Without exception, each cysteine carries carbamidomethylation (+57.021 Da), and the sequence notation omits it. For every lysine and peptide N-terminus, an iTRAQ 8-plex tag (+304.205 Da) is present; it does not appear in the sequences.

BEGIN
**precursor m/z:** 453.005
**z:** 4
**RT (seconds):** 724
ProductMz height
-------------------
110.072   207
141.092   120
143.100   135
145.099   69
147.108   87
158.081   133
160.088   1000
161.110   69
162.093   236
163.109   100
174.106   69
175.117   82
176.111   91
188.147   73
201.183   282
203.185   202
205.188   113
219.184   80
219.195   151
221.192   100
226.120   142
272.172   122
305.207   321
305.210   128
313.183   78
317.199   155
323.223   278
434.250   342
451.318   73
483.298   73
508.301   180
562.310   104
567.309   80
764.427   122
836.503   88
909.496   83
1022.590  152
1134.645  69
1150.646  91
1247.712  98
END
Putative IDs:
  EQPQLQQQPRPR | 99%
Modifications: only the fixed ones | Monoisotopic mass: 1807.9960 Da | Matched intensity: 26% | Bonds covered: 7 of 11 | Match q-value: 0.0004 | Organism: Mus musculus | Observed mass: 1807.991 Da | Residues whose order the peaks leave open: Q6-R10
Assigned peaks: 175.117 y(1), 272.172 y(2), 909.496 y(7), 1022.590 y(8), 1150.646 y(9), 1247.712 y(10), 434.250 b(1), 562.310 b(2), 508.301 y(4)-17, 764.427 y(6)-17, 567.309 y(9)-17^2, 305.210 cleaved tag

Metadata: Derived from Mus musculus. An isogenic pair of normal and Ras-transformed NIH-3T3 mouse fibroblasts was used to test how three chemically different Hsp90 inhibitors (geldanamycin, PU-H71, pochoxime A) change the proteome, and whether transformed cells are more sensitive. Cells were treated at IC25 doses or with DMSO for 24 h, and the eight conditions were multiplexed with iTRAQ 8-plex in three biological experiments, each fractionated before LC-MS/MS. Sample details: material: cultured fibroblast cells; time: 24 h treatment; medium: DMEM with 10% fetal bovine serum; mixed in run: normal NIH-3T3 and Ras-transformed NIH-3T3 cells treated with vehicle (DMSO), geldanamycin, PU-H71 or pochoxime A. Digestion: trypsin. Data were collected on TripleTOF 5600.